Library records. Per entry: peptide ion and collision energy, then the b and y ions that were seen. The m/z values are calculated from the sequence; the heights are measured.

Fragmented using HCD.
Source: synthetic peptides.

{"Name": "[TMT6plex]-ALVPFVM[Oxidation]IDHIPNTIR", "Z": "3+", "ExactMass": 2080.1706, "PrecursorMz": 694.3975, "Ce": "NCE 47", "peak_mz": [175.12,288.20,301.21,389.25,414.29,503.29,513.36,600.35,610.41,713.43,757.48,850.49,856.55,965.52,1078.60], "abundance": [110,20,290,20,669,10,999,300,30,50,250,110,50,30,10], "annotation": ["y1","y2","b1","y3","b2","y4","b3","y5","b4","y6","b5","y7","b6","y8","y9"]}

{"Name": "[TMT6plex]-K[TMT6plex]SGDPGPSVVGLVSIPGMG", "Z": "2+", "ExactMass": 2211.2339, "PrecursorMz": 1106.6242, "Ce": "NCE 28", "peak_mz": [207.08,264.10,361.15,474.24,587.43,642.37,691.91,720.42,776.96,826.49,846.51,870.01,926.55,1000.58,1003.59,1069.11,1283.74,1366.74,1382.80,1552.91,1651.98], "abundance": [54,36,820,89,18,107,285,285,714,999,731,874,410,36,54,89,54,71,71,18,36], "annotation": ["y2","y3","y4","y5","b1","b9²⁺","b10²⁺","b11²⁺","b12²⁺","b13²⁺","b4","b14²⁺","b15²⁺","b6","b17²⁺","b18²⁺","b9","y15","b10","b12","b13"]}

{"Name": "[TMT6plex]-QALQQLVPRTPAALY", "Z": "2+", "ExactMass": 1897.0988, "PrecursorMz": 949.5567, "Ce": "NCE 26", "peak_mz": [182.08,295.17,358.23,429.27,534.29,542.35,632.39,635.34,670.41,682.91,766.96,791.44,798.47,802.48,859.02,888.49,911.55,987.56,1010.62,1100.65,1228.70,1356.76,1469.85,1540.88], "abundance": [10,30,330,260,80,280,90,30,220,130,110,40,200,410,899,999,330,220,889,100,80,100,50,60], "annotation": ["y1","y2","b1","b2","y5","b3","b9²⁺","y6","b4","b10²⁺","b12²⁺","y7","b5","b13²⁺","b14²⁺","y8","b6","y9","b7","y10","y11","y12","y13","y14"]}

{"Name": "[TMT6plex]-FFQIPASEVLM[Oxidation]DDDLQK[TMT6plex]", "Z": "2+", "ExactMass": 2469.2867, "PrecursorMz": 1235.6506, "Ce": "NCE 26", "peak_mz": [376.28,377.24,504.33,524.31,617.42,652.37,732.45,765.45,847.47,853.43,862.50,933.54,962.50,1020.57,1109.53,1149.61,1222.62,1248.68,1321.69,1361.77,1537.76,1623.83,1705.85,1738.86,1818.94,1853.88], "abundance": [153,139,83,139,236,611,166,999,139,42,14,55,55,28,42,55,42,55,28,42,14,28,264,28,28,28], "annotation": ["y1","b1","y2","b2","y3","b3","y4","b4","y5","y13²⁺","b5","b6","y6","b7","y7","b8","y8","b9","y9","b10","y11","b12","y13","b13","y14","b14"]}

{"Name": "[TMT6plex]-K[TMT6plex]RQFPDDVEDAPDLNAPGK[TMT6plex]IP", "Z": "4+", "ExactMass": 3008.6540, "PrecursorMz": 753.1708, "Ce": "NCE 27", "peak_mz": [116.07,370.75,406.27,563.64,587.32,615.87,643.43,658.01,673.39,695.71,733.72,740.49,757.40,787.44,811.52,844.95,880.47,925.57,927.84,965.54,986.51,1043.05,1100.08,1135.59], "abundance": [62,624,94,62,125,31,62,406,62,250,812,999,905,31,62,250,500,31,62,94,375,156,156,343], "annotation": ["y1","y5²⁺","y6²⁺","b10³⁺","b11³⁺","b6²⁺","y4","b13³⁺","b7²⁺","b14³⁺","b15³⁺","y5","b16³⁺","b9²⁺","y6","b10²⁺","b11²⁺","y7","b19³⁺","b20³⁺","b13²⁺","b14²⁺","b15²⁺","b16²⁺"]}

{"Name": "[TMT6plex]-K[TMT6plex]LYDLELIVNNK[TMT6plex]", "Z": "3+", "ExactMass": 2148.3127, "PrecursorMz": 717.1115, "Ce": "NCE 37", "peak_mz": [294.22,350.76,376.28,432.29,489.80,490.32,546.35,587.43,604.36,610.87,667.41,703.43,723.95,773.49,816.51,830.51,929.60,978.60,1058.64,1091.69,1171.72,1220.73,1333.81,1446.90], "abundance": [20,30,120,40,539,300,130,30,350,999,769,380,190,50,130,10,50,50,30,20,30,80,40,10], "annotation": ["b1²⁺","b2²⁺","y1","b3²⁺","b4²⁺","y2","b5²⁺","b1","y3","b6²⁺","b7²⁺","y4","b8²⁺","b9²⁺","y5","b10²⁺","y6","b4","y7","b5","y8","b6","b7","b8"]}

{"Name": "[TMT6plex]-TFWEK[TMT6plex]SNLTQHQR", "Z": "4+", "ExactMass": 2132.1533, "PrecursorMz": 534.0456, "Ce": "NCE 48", "peak_mz": [175.12,220.62,303.18,331.22,440.24,478.29,568.30,575.84,619.35,664.37,669.34,676.37,782.43,793.41], "abundance": [999,100,380,649,410,799,290,250,160,340,270,240,50,150], "annotation": ["y1","y3²⁺","y2","b1","y3","b2","y4","b5²⁺","b6²⁺","b3","y5","b7²⁺","y6","b4"]}

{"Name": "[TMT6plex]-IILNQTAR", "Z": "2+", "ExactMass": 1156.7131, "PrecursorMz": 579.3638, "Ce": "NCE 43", "peak_mz": [175.12,246.16,343.25,347.20,456.34,475.26,569.42,589.31,683.47,702.39,811.52,815.47,912.57], "abundance": [859,150,839,90,999,110,609,140,450,260,160,460,40], "annotation": ["y1","y2","b1","y3","b2","y4","b3","y5","b4","y6","b5","y7","b6"]}

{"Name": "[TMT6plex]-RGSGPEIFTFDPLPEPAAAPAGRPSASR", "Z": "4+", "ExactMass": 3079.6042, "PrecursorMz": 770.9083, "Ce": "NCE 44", "peak_mz": [175.12,262.15,294.18,333.19,337.19,342.70,386.27,407.22,420.22,443.29,463.77,485.26,517.27,520.78,530.32,537.30,556.30,587.35,587.82,604.83,636.33,669.35,684.40,717.88,718.87,767.40,774.42,813.44,822.94,823.94,898.49,926.53,969.52,1040.56,1056.55,1073.59,1111.60,1174.64,1208.65,1321.71,1374.72,1434.74,1436.74], "abundance": [270,40,50,20,30,90,80,999,20,20,250,50,250,100,20,200,120,60,110,639,20,60,50,320,230,40,60,689,80,30,170,150,40,30,50,50,30,50,80,30,30,20,160], "annotation": ["y1","y2","b4²⁺","y3","y6²⁺","b5²⁺","b1","b6²⁺","y4","b2","b7²⁺","y10²⁺","y5","y11²⁺","b3","b8²⁺","y12²⁺","b4","b9²⁺","y13²⁺","y19³⁺","y14²⁺","b5","y15²⁺","b11²⁺","b12²⁺","y16²⁺","b6","y17²⁺","b13²⁺","y9","b7","y10","y11","b18²⁺","b8","y12","b9","y13","b10","b25²⁺","y15","b11"]}